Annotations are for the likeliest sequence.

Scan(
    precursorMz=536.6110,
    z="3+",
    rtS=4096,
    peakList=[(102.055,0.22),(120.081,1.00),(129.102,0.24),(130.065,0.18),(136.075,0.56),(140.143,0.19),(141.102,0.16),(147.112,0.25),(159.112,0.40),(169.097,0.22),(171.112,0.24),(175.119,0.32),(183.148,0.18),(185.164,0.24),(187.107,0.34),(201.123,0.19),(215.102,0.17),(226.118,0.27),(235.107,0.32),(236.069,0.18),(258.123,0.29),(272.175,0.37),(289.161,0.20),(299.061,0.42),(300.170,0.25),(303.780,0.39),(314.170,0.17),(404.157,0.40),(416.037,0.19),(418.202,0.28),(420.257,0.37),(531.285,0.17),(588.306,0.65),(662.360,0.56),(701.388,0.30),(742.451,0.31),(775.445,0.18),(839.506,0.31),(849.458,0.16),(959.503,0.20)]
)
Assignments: 175.119 y1 +R; 289.161 y3 +GG; 418.202 y4 +E; 531.285 y5 +I; 588.306 y6 +G; 701.388 y7 +L; 187.107 b2 +SV; 169.097 b2-H2O; 159.112 a2; 102.055 imm(E); 120.081 imm(F); 136.075 imm(Y)
Matches: {"SVANPQYFLGIEGGR": "99%"}
Mass error: +0.5 ppm
Intensity explained: 39%
Observed mass: 1606.811 Da
Stretches of unproven order: S1-V2, A3-F8

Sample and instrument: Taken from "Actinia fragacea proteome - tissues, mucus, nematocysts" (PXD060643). Organism of origin: Actinia fragacea. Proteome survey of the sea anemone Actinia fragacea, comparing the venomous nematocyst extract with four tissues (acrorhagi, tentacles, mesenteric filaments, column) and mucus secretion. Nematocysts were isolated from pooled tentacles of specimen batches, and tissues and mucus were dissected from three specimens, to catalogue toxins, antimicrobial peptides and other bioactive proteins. The sample: material: nematocysts; extract: SDT buffer protein extract, trypsin digest. Digestion was done with trypsin. Which instrument? Q Exactive HF.